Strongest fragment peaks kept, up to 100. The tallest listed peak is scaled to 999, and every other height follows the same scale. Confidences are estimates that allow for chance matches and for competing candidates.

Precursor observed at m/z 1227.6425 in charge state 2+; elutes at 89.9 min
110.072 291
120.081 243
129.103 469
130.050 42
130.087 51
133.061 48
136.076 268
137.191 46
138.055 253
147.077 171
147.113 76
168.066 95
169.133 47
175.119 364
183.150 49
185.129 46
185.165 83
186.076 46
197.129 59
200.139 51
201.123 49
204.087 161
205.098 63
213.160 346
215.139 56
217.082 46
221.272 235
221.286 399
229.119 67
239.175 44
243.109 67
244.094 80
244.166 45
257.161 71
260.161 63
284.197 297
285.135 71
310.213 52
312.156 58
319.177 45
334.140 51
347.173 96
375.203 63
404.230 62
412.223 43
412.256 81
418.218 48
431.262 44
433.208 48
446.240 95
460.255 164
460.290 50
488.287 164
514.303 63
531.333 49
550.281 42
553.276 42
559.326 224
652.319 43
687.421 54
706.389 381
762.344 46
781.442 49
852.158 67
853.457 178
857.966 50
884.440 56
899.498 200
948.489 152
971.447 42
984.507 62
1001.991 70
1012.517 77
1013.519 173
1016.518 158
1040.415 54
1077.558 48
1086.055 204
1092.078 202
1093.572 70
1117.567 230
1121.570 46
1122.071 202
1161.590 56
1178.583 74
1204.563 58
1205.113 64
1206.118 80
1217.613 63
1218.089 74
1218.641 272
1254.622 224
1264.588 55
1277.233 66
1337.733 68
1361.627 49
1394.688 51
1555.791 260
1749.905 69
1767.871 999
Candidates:
- VLAFGAKPDSTLHTYFPSFLSR (99%)
Mods: none
Elemental formula: C116H172N28O31
Matched intensity: 54%
Protein: Transmembrane protein 214 (TMEM214, Q6NUQ4)
Residues: 351-372
Measured neutral mass: 2453.270 Da
Order not fixed by the main ion series: V1-L2, P8-D9, S10-L12, P17-S21
Assigned peaks: y15 1767.87; y6 706.39; y1 175.12; b2 213.16; b3 284.20; immonium H 110.07; p-H2O++ 1218.64; immonium Y 136.08; y13 1555.79; immonium F 120.08; y9 1117.57; b6 559.33; y10 1254.62; y19++ 1086.06; b9 899.50; y7 853.46; b5 488.29; y8 1016.52; y16++ 948.49; internal-AFGA 347.17; a2 185.17; y18++ 1012.52; internal-GAK 257.16; b13 1337.73; internal-FG 205.10; internal-FGAK 404.23; internal-TL-H2O 197.13; y15++ 884.44; internal-TL 215.14; b7 687.42; internal-AK 200.14; a5 460.29; a6 531.33; internal-LS 201.12; y20++ 1121.57; internal-LA 185.13; b4 431.26

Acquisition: Sample source (organism): Homo sapiens. The sample: material: bladder tissue; method: LC-MS/MS, Q Exactive HF. Proteins were proteolysed with trypsin. Fragmentation used: HCD.